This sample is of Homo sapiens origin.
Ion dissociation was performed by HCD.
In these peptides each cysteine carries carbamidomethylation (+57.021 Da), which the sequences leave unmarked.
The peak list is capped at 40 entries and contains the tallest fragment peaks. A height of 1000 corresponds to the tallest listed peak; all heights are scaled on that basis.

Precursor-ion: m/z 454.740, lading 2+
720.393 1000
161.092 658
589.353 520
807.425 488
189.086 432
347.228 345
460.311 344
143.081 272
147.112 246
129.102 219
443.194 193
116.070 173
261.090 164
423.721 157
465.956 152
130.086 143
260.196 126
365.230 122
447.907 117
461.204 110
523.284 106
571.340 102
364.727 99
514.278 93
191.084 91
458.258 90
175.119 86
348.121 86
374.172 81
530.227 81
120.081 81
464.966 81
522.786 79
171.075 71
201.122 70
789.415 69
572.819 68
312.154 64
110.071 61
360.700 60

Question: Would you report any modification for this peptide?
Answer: Nope.

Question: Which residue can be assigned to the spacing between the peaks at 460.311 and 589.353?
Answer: The peaks are 129.042 apart, matching glutamate (E) with residue mass 129.043.

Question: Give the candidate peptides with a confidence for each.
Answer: TSMEISIK (confidence 99%)

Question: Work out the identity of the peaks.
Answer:
147.112	y1 +K
260.196	y2 +I
347.228	y3 +S
460.311	y4 +I
589.353	y5 +E
720.393	y6 +M
360.700	y6^2
807.425	y7 +S
189.086	b2 +TS
129.102	y1-H2O
130.086	y1-NH3
571.340	y5-H2O
789.415	y7-H2O
171.075	b2-H2O
161.092	a2
201.122	internal IS
261.090	internal ME
348.121	internal SME
374.172	internal MEI
461.204	internal SMEI